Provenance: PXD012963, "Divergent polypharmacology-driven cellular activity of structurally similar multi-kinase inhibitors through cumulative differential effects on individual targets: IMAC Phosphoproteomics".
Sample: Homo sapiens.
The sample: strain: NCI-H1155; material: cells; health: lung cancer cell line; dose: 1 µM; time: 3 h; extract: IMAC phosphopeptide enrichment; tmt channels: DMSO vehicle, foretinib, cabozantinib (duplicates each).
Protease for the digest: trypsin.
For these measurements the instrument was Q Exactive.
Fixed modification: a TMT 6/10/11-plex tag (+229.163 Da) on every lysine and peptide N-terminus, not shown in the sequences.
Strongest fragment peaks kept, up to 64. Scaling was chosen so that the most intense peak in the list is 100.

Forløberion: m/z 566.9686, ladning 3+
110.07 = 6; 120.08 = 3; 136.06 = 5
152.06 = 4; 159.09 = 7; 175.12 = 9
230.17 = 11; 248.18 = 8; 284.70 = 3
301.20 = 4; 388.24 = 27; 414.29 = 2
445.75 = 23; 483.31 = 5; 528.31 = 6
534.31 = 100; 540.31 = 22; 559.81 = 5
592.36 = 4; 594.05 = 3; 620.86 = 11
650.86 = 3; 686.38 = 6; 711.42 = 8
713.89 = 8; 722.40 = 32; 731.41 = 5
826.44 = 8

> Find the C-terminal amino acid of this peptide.
The residue is arginine (R).

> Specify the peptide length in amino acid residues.
A total of 10 residues.

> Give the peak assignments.
175.12 y1; 388.24 y4 2+; 445.75 y5 2+; 559.81 y7 2+; 301.20 b1; 414.29 b2; 650.86 y9-H3PO4 2+; 483.31 b3-H3PO4; 711.42 b5-H3PO4; 826.44 b6-H3PO4; 592.36 b7-H3PO4 2+; 620.86 b8-H3PO4 2+; 534.31 precursor-H3PO4 3+; 159.09 imm. W; 230.17 intact tag

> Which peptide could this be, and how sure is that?
ALS[Phospho]LDDKGWR
Chance of being right: 99%
Other possibilities: none found

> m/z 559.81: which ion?
That's y7 2+ at m/z 559.81, in other words the last 7 residues (LDDKGWR), charge 2+.

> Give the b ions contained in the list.
b1 and b2.

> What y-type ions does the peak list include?
y1, y4, y5 and y7.